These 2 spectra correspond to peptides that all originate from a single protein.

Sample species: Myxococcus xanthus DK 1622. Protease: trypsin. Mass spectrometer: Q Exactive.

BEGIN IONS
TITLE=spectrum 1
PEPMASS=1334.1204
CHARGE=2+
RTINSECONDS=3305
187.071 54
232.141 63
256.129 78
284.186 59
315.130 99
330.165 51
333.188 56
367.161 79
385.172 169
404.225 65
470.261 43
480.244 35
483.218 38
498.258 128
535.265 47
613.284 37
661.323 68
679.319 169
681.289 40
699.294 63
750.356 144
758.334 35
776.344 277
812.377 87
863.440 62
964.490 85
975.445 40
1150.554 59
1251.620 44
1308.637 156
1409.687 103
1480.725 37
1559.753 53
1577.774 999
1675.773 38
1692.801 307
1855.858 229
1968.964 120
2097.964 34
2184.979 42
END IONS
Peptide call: DAQPASELYDPATGTWTLAGSMATGR (99%)
Matched peaks: 1577.774: y16, 1692.801: y17, 1855.858: y18, 679.319: y7, 385.172: internal PASE, 1308.637: y13, 750.356: y8, 498.258: internal PASEL, 1968.964: y19, 1409.687: y14, 315.130: b3, 812.377: b8, 964.490: y10, 256.129: internal PAS, 661.323: internal PASELY, 404.225: y4, 699.294: b7, 232.141: y2, 863.440: y9, 333.188: y3, 187.071: b2, 1559.753: y16-18, 330.165: internal SEL, 535.265: y5, 1251.620: y12, 975.445: b9, 681.289: b7-18, 483.218: b5, 1675.773: y17-17, 1480.725: y15

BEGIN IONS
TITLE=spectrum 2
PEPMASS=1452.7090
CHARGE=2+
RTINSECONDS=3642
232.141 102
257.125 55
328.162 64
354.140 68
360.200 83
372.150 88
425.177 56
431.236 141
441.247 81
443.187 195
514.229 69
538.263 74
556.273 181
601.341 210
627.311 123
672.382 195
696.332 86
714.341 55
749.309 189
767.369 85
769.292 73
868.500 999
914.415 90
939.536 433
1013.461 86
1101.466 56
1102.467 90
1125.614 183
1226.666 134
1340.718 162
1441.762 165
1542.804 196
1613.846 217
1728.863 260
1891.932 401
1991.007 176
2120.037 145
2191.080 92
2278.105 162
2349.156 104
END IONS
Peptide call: DAGGAALASAEVYDATTNTWAPVAGLAQGR (99%)
Matched peaks: 868.500: y9, 939.536: y10, 1891.932: y18, 1728.863: y17, 1613.846: y16, 601.341: y6, 1542.804: y15, 672.382: y7, 443.187: b6, 1125.614: y11, 556.273: b7, 1991.007: y19, 1441.762: y14, 2278.105: y22, 1340.718: y13, 2120.037: y20, 431.236: y4, 1226.666: y12, 627.311: b8, 2349.156: y23, 232.141: y2, 2191.080: y21, 914.415: b11, 372.150: b5, 696.332: b9-18, 767.369: b10-18, 360.200: y3, 538.263: b7-18, 354.140: b5-18, 425.177: b6-18, 714.341: b9, 257.125: internal AQG

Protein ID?
Kelch motif/HYR domain protein (MXAN_6245, Q1CYZ9).

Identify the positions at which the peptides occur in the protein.
DAQPASELYDPATGTWTLAGSMATGR (547-572), DAGGAALASAEVYDATTNTWAPVAGLAQGR (788-817).

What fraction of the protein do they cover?
A total of 56 of 1339 residues (4%).